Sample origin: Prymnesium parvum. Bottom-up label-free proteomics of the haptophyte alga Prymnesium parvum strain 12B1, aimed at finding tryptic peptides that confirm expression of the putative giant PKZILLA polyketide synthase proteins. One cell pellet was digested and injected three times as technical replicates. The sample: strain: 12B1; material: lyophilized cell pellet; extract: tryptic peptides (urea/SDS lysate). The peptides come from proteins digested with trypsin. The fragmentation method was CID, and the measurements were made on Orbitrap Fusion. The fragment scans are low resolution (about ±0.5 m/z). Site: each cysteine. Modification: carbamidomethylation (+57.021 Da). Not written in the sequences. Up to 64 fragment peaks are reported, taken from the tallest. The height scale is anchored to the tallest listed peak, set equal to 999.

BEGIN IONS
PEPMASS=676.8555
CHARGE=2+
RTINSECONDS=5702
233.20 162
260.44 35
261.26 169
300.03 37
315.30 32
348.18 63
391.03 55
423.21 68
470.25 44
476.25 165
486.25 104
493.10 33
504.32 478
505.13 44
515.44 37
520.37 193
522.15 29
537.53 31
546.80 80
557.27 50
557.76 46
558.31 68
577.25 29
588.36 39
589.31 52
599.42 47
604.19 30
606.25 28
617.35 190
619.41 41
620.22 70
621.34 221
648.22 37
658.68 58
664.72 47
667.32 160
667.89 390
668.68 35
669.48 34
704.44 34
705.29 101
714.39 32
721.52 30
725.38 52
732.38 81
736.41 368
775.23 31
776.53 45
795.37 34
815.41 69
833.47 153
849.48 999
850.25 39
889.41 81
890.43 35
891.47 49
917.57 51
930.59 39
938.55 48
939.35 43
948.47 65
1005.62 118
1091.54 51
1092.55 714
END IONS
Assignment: FLSGVIDTPFEK - 99%
Molecular formula: C64H97N13O19; Theoretical neutral mass: 1351.7024 Da; Error: -4.4 ppm; Explained intensity: 73%; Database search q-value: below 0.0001
Annotated peaks: [(233.20, "a2"), (261.26, "b2"), (348.18, "b3"), (423.21, "y3"), (476.25, "a5"), (486.25, "b5-H2O"), (504.32, "b5"), (505.13, "b5 isotope"), (520.37, "y4"), (546.80, "y10++"), (599.42, "b6-H2O"), (617.35, "b6"), (621.34, "y5"), (667.89, "precursor-H2O++"), (704.44, "a7"), (714.39, "b7-H2O"), (732.38, "b7"), (736.41, "y6"), (815.41, "b8-H2O"), (833.47, "b8"), (849.48, "y7"), (948.47, "y8"), (1005.62, "y9"), (1092.55, "y10")]